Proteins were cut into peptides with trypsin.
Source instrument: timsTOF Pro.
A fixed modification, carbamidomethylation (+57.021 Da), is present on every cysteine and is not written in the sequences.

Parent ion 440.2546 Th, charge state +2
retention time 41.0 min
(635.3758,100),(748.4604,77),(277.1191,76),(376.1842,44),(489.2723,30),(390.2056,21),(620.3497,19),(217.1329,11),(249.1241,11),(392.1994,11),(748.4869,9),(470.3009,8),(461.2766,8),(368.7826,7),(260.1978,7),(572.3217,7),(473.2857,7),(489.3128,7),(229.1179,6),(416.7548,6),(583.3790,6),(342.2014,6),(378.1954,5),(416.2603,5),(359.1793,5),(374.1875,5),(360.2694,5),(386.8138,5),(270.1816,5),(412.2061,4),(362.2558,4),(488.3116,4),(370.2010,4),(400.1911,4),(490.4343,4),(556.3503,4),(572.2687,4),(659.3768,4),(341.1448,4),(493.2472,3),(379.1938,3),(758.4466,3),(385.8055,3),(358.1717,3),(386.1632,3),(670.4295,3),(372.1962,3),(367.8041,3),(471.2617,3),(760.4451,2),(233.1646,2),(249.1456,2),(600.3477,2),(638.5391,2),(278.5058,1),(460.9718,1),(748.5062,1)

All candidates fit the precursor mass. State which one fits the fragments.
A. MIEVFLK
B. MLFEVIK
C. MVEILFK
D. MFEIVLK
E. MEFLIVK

B, which is MLFEVIK. b and y ions matched in the spectrum: 3 for A, 5 for B, 1 for C, 2 for D and 1 for E.

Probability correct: 0.90
What each peak is: 217.1329: a2, 260.1978: y2, 342.2014: EVI internal, 374.1875: b3-H2O, 376.1842: FEV internal, 390.2056: LFE internal, 392.1994: b3, 470.3009: y4-H2O, 488.3116: y4, 489.2723: LFEV internal, 635.3758: y5, 748.4604: y6